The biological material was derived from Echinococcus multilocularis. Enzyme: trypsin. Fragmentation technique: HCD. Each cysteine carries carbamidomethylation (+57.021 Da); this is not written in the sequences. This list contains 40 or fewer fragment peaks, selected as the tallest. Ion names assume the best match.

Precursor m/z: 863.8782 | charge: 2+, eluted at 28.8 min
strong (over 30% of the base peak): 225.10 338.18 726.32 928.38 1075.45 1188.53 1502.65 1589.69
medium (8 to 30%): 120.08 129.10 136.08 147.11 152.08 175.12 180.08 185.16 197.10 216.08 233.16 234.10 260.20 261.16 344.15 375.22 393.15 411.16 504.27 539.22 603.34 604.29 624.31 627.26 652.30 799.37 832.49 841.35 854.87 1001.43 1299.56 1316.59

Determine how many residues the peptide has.
Residues: 14.

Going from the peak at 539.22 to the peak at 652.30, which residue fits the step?
A gap of 113.08 fits leucine or isoleucine (L/I), residue mass 113.08.

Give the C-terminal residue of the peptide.
R, arginine.

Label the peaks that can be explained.
175.12 y1+
338.18 y2+
627.26 y4+
726.32 y5+
841.35 y6+
928.38 y7+
1075.45 y8+
1188.53 y9+
1316.59 y10+
1502.65 y12+
1589.69 y13+
225.10 b2+
411.16 b4+
539.22 b5+
652.30 b6+
799.37 b7+
1001.43 b9+
1299.56 y10-NH3+
393.15 b4-H2O+
197.10 a2+
624.31 a6+
854.87 prec-H2O++
233.16 internal LF-CO
261.16 internal LF
120.08 imm. F
136.08 imm. Y

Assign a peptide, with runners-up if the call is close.
1. HSGEQLFSDVCEYR, 99%